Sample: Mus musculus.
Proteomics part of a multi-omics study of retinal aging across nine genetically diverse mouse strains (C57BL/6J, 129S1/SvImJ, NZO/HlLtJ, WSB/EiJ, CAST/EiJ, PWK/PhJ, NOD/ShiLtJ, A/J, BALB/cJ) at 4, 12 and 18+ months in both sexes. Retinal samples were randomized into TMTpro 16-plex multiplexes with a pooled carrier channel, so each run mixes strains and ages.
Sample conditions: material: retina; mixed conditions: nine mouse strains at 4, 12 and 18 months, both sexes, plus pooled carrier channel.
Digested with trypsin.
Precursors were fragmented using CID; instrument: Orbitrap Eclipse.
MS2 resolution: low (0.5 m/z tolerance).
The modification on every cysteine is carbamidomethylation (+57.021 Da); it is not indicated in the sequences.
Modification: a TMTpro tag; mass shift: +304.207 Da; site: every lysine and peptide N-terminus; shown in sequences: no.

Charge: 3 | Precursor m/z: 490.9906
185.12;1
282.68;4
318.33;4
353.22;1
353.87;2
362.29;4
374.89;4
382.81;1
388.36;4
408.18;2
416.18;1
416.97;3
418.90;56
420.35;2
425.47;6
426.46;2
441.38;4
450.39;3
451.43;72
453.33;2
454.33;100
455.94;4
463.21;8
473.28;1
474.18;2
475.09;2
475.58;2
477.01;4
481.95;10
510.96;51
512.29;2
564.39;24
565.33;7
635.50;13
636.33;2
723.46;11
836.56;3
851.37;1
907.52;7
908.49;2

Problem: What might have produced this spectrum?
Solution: GFTLIALK - 0.99

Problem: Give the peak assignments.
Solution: [(454.33, "b6^2"), (451.43, "y1"), (418.90, "b5^2"), (510.96, "b7^2"), (564.39, "y2"), (635.50, "y3"), (723.46, "b4"), (481.95, "y6^2"), (565.33, "y2 isotope"), (907.52, "b6"), (374.89, "y4^2"), (318.33, "y3^2"), (282.68, "y2^2"), (362.29, "b1"), (836.56, "b5"), (908.49, "b6 isotope"), (636.33, "y3 isotope")]

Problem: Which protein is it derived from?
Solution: Spondin-1 (Spon1, Q8VCC9), residues 92 to 99; number of other genes with the same peptide: 1.